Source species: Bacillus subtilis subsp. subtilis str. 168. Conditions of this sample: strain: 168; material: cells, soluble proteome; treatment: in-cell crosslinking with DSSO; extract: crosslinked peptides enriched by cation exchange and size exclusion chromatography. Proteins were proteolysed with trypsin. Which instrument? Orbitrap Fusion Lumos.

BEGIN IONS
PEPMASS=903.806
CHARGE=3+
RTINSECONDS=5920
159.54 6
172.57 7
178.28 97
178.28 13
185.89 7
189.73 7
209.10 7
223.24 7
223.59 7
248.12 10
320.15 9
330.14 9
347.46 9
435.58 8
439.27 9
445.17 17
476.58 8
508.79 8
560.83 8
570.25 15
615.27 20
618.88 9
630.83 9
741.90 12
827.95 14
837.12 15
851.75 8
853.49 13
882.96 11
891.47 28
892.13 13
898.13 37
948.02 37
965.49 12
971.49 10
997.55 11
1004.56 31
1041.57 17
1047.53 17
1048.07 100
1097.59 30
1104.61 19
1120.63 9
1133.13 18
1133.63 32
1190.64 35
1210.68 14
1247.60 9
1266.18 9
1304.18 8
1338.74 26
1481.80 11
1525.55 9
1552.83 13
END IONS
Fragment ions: -
Rank 1: unassigned
Neutral mass: 2708.396 Da